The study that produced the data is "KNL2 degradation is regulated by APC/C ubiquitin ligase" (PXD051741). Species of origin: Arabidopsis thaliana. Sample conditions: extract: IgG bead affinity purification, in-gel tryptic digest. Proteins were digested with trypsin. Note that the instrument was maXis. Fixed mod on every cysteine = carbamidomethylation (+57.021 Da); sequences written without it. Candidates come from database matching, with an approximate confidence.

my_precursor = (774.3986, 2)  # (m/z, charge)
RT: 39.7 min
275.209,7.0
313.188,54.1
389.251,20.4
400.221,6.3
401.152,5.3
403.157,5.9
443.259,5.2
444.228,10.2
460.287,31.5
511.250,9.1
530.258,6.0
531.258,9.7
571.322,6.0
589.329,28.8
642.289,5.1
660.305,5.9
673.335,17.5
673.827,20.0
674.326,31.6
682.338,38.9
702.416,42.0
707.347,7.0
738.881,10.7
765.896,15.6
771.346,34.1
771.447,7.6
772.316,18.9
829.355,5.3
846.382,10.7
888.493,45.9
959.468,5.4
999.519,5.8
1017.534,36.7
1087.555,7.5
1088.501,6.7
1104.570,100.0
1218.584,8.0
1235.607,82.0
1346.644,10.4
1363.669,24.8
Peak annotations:
- y2, 275.209
- y3, 389.251
- y4, 460.287
- y5, 589.329
- y6, 702.416
- y7, 888.493
- y8, 1017.534
- y9, 1104.570
- y10, 1235.607
- y11, 1363.669
- y11^2, 682.338
- y12^2, 738.881
- b3, 313.188
- b4, 444.228
- b5, 531.258
- b6, 660.305
- b7, 846.382
- b8, 959.468
- b9, 1088.501
- y4-NH3, 443.259
- y5-H2O, 571.322
- y8-H2O, 999.519
- y9-NH3, 1087.555
- y10-NH3, 1218.584
- y11-NH3, 1346.644
- y11-H2O^2, 673.335
- y11-NH3^2, 673.827
- b6-H2O, 642.289
- b7-NH3, 829.355
- y11-NH3^2 isotope, 674.326
Top candidate: ALQMSEWLEANKK
Probability correct: 99%
PTMs: none
Formula: C68H110N18O21S